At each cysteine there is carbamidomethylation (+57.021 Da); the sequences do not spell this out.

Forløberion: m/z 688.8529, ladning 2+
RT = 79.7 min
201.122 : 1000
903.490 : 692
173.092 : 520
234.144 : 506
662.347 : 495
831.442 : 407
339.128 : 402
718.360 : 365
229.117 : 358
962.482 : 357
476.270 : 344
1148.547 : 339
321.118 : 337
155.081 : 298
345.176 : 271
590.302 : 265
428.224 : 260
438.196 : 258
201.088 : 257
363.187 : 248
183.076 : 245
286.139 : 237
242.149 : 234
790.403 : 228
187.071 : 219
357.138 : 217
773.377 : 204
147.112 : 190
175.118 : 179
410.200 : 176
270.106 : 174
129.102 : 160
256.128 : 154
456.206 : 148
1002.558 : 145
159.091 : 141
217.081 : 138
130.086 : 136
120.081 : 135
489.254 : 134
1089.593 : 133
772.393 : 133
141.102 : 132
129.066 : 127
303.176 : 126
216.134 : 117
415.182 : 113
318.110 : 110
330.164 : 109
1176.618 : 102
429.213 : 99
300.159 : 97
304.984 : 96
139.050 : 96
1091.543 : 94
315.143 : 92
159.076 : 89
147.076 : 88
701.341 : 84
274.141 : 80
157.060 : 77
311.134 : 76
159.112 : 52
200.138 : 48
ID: EASSVLQWLESK, probability 99%
PTMs: none
Chemical formula: C61H97N15O21
Calculated mass: 1375.6983 Da
Precursor error: -5.2 ppm
Intensity explained: 49%
Bonds covered: 10 of 11
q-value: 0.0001
Protein: Microtubule-actin cross-linking factor 1, isoforms 1/2/3/4 (Macf1, Q9QXZ0)
Species: Mus musculus
Observed mass: 1375.691 Da
Fragment ions: y7 (903.490), a2 (173.092), y2 (234.144), y5 (662.347), y4 (476.270), y3-H2O (345.176), b2 (201.088), y3 (363.187), b2-H2O (183.076), internal-LQ (242.149), y6 (790.403), b4-H2O (357.138), y6-NH3 (773.377), y1 (147.112), b3-H2O (270.106), y1-H2O (129.102), internal-SSV-H2O (256.128), b5-H2O (456.206), y8 (1002.558), imm W (159.091), internal-ES (217.081), y1-NH3 (130.086), y9 (1089.593), y6-H2O (772.393), y2-H2O (216.134), internal-LES (330.164), y10 (1176.618), internal-WLE (429.213), internal-QW (315.143), internal-AS (159.076), internal-SSV (274.141)
Likely interfering peptide: DLGEMLQTWGAR [z=2] - y1 (175.118), b2 (229.117), b3 (286.139), y3 (303.176), b4 (415.182), y4 (489.254), y5 (590.302), y6 (718.360), y7 (831.442), y8 (962.482), y10 (1148.547)

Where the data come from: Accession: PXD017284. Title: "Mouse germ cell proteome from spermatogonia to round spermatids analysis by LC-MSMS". The sample derives from Mus musculus. Recorded for this sample: material: male germ cells; fraction: fraction 3. The peptides come from proteins digested with trypsin. These are HCD spectra acquired on Q Exactive HF.